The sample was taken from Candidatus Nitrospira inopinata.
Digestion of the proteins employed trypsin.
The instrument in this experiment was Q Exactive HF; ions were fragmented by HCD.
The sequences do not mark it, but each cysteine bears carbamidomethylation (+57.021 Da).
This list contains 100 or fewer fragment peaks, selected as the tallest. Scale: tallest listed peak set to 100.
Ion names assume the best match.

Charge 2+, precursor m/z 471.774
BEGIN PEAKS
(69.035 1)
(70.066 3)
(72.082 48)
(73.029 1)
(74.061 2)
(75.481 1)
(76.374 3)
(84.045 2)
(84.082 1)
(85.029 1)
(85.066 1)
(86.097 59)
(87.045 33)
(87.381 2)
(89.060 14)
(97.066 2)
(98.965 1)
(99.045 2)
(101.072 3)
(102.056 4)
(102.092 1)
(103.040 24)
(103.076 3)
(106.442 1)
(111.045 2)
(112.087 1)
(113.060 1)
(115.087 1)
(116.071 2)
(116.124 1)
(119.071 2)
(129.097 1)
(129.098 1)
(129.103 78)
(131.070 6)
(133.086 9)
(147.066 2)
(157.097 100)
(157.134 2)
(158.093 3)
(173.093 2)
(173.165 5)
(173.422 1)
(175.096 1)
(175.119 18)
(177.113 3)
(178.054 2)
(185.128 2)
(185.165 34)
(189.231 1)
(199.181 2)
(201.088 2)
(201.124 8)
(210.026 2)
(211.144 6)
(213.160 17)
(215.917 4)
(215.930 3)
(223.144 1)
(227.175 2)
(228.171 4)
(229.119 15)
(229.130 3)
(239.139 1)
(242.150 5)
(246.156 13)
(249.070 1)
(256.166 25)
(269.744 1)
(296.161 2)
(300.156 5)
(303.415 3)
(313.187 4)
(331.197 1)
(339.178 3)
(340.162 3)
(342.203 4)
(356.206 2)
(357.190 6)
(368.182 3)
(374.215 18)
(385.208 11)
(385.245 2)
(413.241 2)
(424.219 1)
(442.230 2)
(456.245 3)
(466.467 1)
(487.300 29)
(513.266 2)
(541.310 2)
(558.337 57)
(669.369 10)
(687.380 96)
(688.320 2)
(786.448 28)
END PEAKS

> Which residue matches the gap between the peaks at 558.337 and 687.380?
The spacing of 129.043 matches glutamate (E), whose residue mass is 129.043.

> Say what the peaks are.
72.082 imm. V, 84.045 imm. E-H2O, 86.097 imm. L/I, 101.072 imm. Q, 102.056 imm. E, 112.087 imm. R-NH3, 129.103 a1, 157.097 b1, 157.134 internal-AL-CO, 158.093 y1-NH3, 173.093 internal-EA-CO, 175.119 y1, 185.128 internal-AL, 201.088 internal-EA, 201.124 internal-VE-CO, 228.171 a2, 229.119 internal-VE, 229.130 y2-NH3, 242.150 internal-LQ, 246.156 y2, 256.166 b2, 300.156 internal-VEA, 313.187 internal-ALQ, 356.206 y3-H2O, 357.190 y3-NH3, 374.215 y3, 385.208 b3, 413.241 internal-VEAL, 442.230 internal-EALQ, 456.245 b4, 487.300 y4, 541.310 y5-NH3, 558.337 y5, 669.369 y6-H2O, 687.380 y6, 786.448 y7

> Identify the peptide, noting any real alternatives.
{"(carb)-LVEALQAR": "fairly high"}

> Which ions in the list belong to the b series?
b1, b2, b3 and b4.